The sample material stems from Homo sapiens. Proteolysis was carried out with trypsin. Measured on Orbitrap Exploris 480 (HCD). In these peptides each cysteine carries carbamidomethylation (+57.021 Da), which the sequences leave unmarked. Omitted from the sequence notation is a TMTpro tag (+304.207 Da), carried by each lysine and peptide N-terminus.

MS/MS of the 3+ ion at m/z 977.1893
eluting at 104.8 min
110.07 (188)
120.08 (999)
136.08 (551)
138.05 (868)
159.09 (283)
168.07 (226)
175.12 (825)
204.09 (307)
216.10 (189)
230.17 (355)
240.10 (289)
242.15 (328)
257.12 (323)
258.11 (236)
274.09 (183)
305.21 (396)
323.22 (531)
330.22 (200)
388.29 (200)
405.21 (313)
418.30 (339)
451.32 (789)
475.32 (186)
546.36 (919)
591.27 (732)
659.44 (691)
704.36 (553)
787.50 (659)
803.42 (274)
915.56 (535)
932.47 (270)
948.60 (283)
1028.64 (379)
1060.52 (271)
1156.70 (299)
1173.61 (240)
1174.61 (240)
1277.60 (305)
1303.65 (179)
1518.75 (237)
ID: LGALQQLQQQSQELQEVLGETER
Probability: 0.99
Other possibilities: nothing close
Mods: only the fixed ones
Molecular formula: C118[13C]7H210N34[15N]2O44
Mass error: -0.6 ppm
Bond coverage: 16 of 22
Source protein: V-type proton ATPase 116 kDa subunit a 3 (TCIRG1, Q13488)
Measured neutral mass: 2928.546 Da
Order not fixed by the main ion series: Q9-E13, G19-E20, T21-E22
Peak assignments: 175.12 = y1, 405.21 = y3, 591.27 = y5, 704.36 = y6, 803.42 = y7, 932.47 = y8, 1060.52 = y9, 1173.61 = y10, 418.30 = b1, 475.32 = b2, 546.36 = b3, 659.44 = b4, 787.50 = b5, 915.56 = b6, 1028.64 = b7, 1156.70 = b8, 216.10 = internal QS, 240.10 = internal QE-H2O, 242.15 = internal LQ, 257.12 = internal QQ, 258.11 = internal QE, 305.21 = cleaved tag, 1174.61 = y10 isotope